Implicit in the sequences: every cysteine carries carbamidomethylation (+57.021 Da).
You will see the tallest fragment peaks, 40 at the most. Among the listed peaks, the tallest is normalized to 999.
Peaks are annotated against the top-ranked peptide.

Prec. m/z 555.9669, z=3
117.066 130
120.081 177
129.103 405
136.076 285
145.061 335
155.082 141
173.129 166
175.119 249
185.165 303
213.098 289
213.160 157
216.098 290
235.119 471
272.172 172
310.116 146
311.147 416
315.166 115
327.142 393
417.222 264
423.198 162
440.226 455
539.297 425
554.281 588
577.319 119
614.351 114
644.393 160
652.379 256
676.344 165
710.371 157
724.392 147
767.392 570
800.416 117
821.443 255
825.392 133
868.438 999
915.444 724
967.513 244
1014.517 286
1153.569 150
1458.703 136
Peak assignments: 915.444 b9, 440.226 y4, 539.297 y5, 327.142 y3, 213.098 y2, 1014.517 b10, 652.379 y6, 423.198 y4-NH3, 310.116 y3-NH3, 800.416 b8, 614.351 b6
Peptide matches:
1) AKIETAADDVLVINGH [95%]
Modifications: none
Error: +3.3 ppm
Neutral mass: 1664.879 Da
Peptide ends: one end was not made by the enzyme
Stretches of unproven order: A1-A6, A7-D8, G15-H16

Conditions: Sample conditions: organism: Treponema phagedenis; material: cell pellet. The proteins underwent trypsin digestion. Measured on Q Exactive.